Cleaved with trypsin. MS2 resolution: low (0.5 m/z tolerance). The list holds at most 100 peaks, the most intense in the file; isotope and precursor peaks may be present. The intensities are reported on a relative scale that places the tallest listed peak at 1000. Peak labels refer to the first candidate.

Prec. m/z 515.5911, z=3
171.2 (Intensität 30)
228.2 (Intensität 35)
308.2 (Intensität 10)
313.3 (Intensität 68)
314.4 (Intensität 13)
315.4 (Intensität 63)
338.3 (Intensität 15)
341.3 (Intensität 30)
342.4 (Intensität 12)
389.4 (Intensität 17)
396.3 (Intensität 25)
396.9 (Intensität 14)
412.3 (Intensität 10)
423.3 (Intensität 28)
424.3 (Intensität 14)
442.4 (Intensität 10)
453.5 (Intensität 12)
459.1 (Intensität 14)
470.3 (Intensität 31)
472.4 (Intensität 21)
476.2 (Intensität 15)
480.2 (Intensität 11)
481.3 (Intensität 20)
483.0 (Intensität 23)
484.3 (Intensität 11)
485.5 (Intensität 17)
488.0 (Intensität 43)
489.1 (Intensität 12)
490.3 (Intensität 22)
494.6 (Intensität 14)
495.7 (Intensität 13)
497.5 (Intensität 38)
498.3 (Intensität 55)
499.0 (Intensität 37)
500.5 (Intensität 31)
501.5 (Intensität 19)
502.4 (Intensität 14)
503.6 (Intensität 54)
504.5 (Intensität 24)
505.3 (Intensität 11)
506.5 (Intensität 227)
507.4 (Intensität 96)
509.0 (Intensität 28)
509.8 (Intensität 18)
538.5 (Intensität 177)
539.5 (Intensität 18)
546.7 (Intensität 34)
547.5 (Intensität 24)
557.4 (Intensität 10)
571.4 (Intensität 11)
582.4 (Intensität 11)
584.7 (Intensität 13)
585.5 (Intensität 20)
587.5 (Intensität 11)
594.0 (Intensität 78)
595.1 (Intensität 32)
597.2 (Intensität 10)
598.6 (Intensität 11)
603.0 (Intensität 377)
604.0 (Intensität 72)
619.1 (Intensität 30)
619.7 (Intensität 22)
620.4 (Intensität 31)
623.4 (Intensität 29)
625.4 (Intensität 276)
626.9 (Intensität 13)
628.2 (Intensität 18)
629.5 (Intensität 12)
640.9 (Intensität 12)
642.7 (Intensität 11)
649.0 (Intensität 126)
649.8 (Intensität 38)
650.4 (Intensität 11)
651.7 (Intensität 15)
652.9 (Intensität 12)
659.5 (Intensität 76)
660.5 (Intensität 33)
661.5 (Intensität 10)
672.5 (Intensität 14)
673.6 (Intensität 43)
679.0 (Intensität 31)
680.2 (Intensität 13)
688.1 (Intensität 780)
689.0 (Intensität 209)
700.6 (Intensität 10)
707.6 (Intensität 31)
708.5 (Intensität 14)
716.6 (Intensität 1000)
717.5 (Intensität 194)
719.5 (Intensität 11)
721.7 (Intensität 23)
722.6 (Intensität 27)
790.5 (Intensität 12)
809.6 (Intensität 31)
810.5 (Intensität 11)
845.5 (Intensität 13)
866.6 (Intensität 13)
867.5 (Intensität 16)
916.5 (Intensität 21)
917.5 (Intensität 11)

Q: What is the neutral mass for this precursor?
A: First m/z − 1.00728, then × 3: 1543.751 Da.

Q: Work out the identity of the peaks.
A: 423.3 y6(2+), 538.5 y8(2+), 603.0 y9(2+), 659.5 y10(2+), 688.1 y11(2+), 716.6 y12(2+), 171.2 b2, 228.2 b3, 341.3 b4, 470.3 b5, 916.5 b9, 917.5 b9+i

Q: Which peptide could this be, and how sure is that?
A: LGGLETETDYKYR
ID confidence: near certain